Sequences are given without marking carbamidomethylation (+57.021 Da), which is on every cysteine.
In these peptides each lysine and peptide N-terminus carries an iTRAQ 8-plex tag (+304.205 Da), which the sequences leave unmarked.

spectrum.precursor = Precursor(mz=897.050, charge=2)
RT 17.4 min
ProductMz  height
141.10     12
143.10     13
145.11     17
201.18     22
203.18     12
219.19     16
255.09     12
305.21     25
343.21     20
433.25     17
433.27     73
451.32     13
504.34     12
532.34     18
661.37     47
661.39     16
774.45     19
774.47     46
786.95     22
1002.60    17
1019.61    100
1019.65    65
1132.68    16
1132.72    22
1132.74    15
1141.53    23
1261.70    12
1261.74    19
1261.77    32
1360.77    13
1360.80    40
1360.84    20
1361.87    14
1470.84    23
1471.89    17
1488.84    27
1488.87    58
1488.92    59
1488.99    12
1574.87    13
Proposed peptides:
  QVEIPFKPAR, probability 0.99
PTMs: only the fixed ones
Calculated mass: 1792.0821 Da
Cleavages seen: 5 of 9
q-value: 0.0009
Order not shown by the fragments: P5-K7, P8-R10
Assigned peaks:
- y3, 343.21
- b1, 433.27
- a2, 504.34
- b2, 532.34
- b3, 661.39
- b4, 774.47
- y6-NH3, 1002.60
- y6, 1019.65
- y7, 1132.72
- y8, 1261.74
- y9, 1360.84

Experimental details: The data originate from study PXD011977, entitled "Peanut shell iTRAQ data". Material from Arachis hypogaea was analysed. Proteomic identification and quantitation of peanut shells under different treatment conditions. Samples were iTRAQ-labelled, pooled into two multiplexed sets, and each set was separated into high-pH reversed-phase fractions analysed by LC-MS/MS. Recorded for this sample: run type: fraction series; material: shell; extract: high-pH reversed-phase peptide fraction; itraq channels: mixed treatment conditions. The sample was digested using trypsin. Measured on TripleTOF 5600.